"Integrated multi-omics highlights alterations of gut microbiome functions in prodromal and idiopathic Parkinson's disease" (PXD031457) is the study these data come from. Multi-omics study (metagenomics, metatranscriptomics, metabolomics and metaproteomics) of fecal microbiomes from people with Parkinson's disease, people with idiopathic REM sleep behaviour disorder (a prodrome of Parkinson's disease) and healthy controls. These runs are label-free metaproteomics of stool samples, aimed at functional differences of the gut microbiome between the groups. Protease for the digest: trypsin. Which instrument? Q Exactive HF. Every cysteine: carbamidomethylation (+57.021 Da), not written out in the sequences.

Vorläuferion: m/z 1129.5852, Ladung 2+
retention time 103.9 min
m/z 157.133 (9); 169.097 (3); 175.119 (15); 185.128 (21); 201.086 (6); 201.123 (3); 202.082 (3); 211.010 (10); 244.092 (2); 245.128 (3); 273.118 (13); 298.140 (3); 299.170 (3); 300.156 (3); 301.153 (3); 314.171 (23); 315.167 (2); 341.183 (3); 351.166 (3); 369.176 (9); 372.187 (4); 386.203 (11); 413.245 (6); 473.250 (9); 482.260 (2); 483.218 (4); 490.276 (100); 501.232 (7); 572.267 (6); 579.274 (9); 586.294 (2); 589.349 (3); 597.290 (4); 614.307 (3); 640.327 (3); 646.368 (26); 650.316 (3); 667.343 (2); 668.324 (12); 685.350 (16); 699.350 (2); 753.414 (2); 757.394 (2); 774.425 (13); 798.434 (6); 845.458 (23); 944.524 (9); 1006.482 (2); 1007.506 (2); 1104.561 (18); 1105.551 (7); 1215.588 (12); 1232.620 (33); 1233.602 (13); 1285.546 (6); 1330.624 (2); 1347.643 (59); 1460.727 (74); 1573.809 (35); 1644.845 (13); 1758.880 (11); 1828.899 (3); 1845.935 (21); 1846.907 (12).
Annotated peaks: a2 = 157.133 | y1 = 175.119 | b2 = 185.128 | AE internal = 201.086 | SN internal = 202.082 | DQ internal = 244.092 | PF internal = 245.128 | SNA internal = 273.118 | NAI internal = 299.170 | AEV internal = 300.156 | b3 = 314.171 | VSNA internal = 372.187 | SNAI internal = 386.203 | b4 = 413.245 | y4-NH3 = 473.250 | b5-H2O = 482.260 | y4 = 490.276 | y5 = 589.349 | b6-NH3 = 597.290 | b6 = 614.307 | y6 = 646.368 | b7-H2O = 667.343 | b7-NH3 = 668.324 | b7 = 685.350 | y7-NH3 = 757.394 | y7 = 774.425 | b8 = 798.434 | y8 = 845.458 | y9 = 944.524 | y10 = 1104.561 | y11-NH3 = 1215.588 | y11 = 1232.620 | y12-NH3 = 1330.624 | y12 = 1347.643 | y13 = 1460.727 | y14 = 1573.809 | y15 = 1644.845 | y16 = 1758.880 | y17-NH3 = 1828.899 | y17 = 1845.935
Putative peptide: LAEVSNAIIDQCVAQGVPFAR
Conf.: confident, 99%
Not ruled out: nothing close
PTMs: only the fixed ones
Mass error: +1.5 ppm
Backbone bonds with an ion: 17 of 20